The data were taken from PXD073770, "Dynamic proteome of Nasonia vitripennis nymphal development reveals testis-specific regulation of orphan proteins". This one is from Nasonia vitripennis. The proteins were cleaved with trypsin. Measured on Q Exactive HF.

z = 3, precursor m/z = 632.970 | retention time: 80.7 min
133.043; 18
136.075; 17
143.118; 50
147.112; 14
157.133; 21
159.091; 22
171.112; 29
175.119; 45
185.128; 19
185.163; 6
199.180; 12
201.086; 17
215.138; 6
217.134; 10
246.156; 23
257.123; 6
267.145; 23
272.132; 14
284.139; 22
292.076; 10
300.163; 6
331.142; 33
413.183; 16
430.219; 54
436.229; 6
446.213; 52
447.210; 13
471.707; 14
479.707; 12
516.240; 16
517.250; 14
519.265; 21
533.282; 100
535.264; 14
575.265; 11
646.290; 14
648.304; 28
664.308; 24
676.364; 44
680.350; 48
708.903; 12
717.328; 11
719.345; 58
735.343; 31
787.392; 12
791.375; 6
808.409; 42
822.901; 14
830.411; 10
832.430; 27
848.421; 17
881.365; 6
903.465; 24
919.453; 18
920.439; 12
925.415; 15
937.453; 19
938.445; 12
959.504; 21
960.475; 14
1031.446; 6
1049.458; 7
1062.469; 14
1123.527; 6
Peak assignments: 175.119 -> y1 | 246.156 -> y2 | 535.264 -> y4 | 664.308 -> y5 | 735.343 -> y6 | 848.421 -> y7 | 919.453 -> y8 | 171.112 -> b2 | 331.142 -> b3 | 575.265 -> b5 | 1049.458 -> b10 | 446.213 -> y3-H2O | 517.250 -> y4-H2O | 646.290 -> y5-H2O | 717.328 -> y6-H2O | 830.411 -> y7-H2O | 1031.446 -> b10-H2O | 143.118 -> a2 | 133.043 -> imm. C(cam) | 159.091 -> imm. W
Rank 1: AVC[+57.0215]MLSNTTAIAEAW[+31.9898]AR
Conf.: medium, 80%
Alternative assignments: none
Neutral mass: 1895.888 Da